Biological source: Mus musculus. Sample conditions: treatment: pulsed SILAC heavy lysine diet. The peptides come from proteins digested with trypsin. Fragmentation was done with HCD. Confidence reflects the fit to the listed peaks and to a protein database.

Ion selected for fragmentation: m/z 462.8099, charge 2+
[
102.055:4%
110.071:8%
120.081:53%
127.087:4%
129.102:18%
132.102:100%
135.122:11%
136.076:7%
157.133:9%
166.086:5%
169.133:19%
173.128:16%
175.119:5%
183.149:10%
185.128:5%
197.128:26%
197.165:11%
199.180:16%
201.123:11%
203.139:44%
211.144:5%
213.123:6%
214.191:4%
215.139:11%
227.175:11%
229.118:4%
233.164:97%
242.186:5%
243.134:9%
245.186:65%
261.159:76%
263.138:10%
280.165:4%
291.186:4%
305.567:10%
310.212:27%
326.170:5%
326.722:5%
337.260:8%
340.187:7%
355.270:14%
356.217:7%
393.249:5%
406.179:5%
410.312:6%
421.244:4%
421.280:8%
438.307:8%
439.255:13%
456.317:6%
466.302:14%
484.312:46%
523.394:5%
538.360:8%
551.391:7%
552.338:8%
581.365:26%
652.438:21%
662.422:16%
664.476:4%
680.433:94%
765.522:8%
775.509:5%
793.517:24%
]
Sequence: KLVPLLLE, 40%
Precursor neutral mass: 923.605 Da
Assigned peaks:
[
102.055:4% [immonium E]
110.071:8% [unknown]
120.081:53% [unknown]
127.087:4% [unknown]
129.102:18% [unknown]
132.102:100% [unknown]
135.122:11% [unknown]
136.076:7% [unknown]
157.133:9% [unknown]
166.086:5% [unknown]
169.133:19% [unknown]
173.128:16% [unknown]
175.119:5% [unknown]
183.149:10% [unknown]
185.128:5% [unknown]
197.128:26% [unknown]
197.165:11% [unknown]
199.180:16% [unknown]
201.123:11% [unknown]
203.139:44% [unknown]
211.144:5% [b4-NH3^2]
213.123:6% [unknown]
214.191:4% [a2]
215.139:11% [unknown]
227.175:11% [unknown]
229.118:4% [unknown]
233.164:97% [unknown]
242.186:5% [b2]
243.134:9% [y2-H2O]
245.186:65% [unknown]
261.159:76% [unknown]
263.138:10% [unknown]
280.165:4% [unknown]
291.186:4% [unknown]
305.567:10% [unknown]
310.212:27% [unknown]
326.170:5% [unknown]
326.722:5% [unknown]
337.260:8% [unknown]
340.187:7% [unknown]
355.270:14% [unknown]
356.217:7% [y3-H2O]
393.249:5% [unknown]
406.179:5% [unknown]
410.312:6% [a4]
421.244:4% [unknown]
421.280:8% [b4-NH3]
438.307:8% [b4]
439.255:13% [unknown]
456.317:6% [unknown]
466.302:14% [unknown]
484.312:46% [unknown]
523.394:5% [a5]
538.360:8% [unknown]
551.391:7% [b5]
552.338:8% [unknown]
581.365:26% [unknown]
652.438:21% [unknown]
662.422:16% [unknown]
664.476:4% [b6]
680.433:94% [unknown]
765.522:8% [unknown]
775.509:5% [unknown]
793.517:24% [unknown]
]